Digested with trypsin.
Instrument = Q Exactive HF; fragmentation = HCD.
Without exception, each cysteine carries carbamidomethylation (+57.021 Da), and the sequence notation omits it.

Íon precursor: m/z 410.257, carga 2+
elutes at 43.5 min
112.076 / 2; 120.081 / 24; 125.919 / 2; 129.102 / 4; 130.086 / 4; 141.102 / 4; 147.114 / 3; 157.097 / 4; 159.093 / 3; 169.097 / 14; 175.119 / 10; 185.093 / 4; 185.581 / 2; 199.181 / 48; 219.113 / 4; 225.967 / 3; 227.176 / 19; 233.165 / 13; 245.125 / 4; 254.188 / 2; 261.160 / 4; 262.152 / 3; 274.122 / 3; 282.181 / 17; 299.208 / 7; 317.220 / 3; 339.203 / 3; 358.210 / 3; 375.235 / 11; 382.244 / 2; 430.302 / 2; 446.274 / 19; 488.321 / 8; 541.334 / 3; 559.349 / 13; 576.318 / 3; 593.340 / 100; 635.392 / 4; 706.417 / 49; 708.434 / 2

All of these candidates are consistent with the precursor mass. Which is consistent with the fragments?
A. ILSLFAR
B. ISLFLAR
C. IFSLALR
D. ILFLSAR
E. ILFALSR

E
Tally of matched b and y ions: 4 for A, 2 for B, 4 for C, 5 for D and 7 for E.

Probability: 99%
Peak assignments: 593.34 y5; 706.42 y6; 199.18 a2; 120.08 imm F; 227.18 b2; 446.27 y4; 233.17 internal LF-CO; 375.24 y3; 175.12 y1; 245.13 y2-NH3; 261.16 internal LF; 219.11 internal FA; 576.32 y5-NH3; 262.15 y2; 358.21 y3-NH3